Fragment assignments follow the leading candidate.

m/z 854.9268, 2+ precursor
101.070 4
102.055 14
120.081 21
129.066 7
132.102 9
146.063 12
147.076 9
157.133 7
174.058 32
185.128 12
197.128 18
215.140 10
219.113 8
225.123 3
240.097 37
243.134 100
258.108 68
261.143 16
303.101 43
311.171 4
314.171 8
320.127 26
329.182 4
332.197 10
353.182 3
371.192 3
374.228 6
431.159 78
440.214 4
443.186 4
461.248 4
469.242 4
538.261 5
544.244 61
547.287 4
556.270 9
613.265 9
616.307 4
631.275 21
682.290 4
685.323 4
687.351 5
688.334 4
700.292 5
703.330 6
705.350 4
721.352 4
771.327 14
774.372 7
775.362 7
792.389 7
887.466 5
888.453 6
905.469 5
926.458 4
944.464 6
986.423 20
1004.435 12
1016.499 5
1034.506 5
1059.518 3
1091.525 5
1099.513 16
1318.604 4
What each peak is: 132.102 (y1); 261.143 (y2); 374.228 (y3); 174.058 (b1); 303.101 (b2); 431.159 (b3); 544.244 (b4); 631.275 (b5); 1004.435 (b9); 243.134 (y2-H2O); 613.265 (b5-H2O); 700.292 (b6-H2O); 771.327 (b7-H2O); 986.423 (b9-H2O); 1099.513 (b10-H2O); 1318.604 (b12-NH3); 146.063 (a1); 157.133 (internal AL-CO); 185.128 (internal AL); 197.128 (internal TL-H2O); 215.140 (internal TL); 219.113 (internal FA); 240.097 (internal EQ-H2O); 258.108 (internal EQ); 311.171 (internal QLS-H2O); 314.171 (internal ALE); 329.182 (internal QLS); 332.197 (internal LFA); 353.182 (internal EQL-H2O); 371.192 (internal EQL); 101.070 (Imm-Q); 102.055 (Imm-E); 120.081 (Imm-F)
Match: (+42.01)-MEQLSSANTLFALEL (99%)
Molecular formula: C75H121N17O26S; Monoisotopic mass: 1707.8389 Da; Error: +0.1 ppm; Bonds covered: 9 of 14; From protein: Leukocyte elastase inhibitor A (Serpinb1a, Q9D154); Position in protein: 1-15; Species: Mus musculus; Neutral mass: 1707.839 Da

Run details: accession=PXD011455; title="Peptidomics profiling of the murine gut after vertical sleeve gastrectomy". Species of origin: Mus musculus. The study asks whether raised plasma GLP-1 and PYY after bariatric surgery come from changes in gut hormone production. Peptides were profiled in stomach, intestinal regions and pancreas of mice after vertical sleeve gastrectomy or sham surgery. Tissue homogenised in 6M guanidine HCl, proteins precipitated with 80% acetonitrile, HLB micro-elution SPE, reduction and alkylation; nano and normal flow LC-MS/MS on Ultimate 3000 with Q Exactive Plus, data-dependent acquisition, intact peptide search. Sample details: extract: 80% acetonitrile supernatant, HLB solid phase extraction, reduced and alkylated peptides. Note that the peptides were measured with no protease digestion.